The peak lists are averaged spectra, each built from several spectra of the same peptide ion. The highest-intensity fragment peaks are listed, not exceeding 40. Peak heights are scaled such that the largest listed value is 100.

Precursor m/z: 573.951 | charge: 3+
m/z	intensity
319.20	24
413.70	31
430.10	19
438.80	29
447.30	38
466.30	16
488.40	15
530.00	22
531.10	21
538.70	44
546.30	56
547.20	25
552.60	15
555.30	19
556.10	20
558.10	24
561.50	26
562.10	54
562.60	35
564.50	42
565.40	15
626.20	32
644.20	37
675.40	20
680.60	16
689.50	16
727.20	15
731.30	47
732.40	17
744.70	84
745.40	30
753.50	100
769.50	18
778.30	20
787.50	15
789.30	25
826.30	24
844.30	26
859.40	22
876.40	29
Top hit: DVQDSVTVSNEVQTAK (very high, 99%)
Chemical formula: C70H118N20O30
Theoretical neutral mass: 1718.8323 Da
Intensity explained: 54%
Backbone bonds with an ion: 11 of 15
Protein's organism: Rattus norvegicus
Explained peaks: y3+ = 319.20; y4+ = 447.30; y5+ = 546.30; y6+ = 675.40; y7+ = 789.30; y8+ = 876.40; y8++ = 438.80; y9++ = 488.40; y10++ = 538.70; y13++ = 689.50; y14++ = 753.50; b6+ = 644.20; b7+ = 745.40; b8+ = 844.30; b9++ = 466.30; b15++ = 787.50; b6-H2O+ = 626.20; b7-H2O+ = 727.20; b8-H2O++ = 413.70; b15-H2O++ = 778.30; y5+ iso1 = 547.20

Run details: Taxon: Rattus norvegicus. The technique used to fragment the peptides was CID. Expect fragment mass errors of up to 0.5 m/z.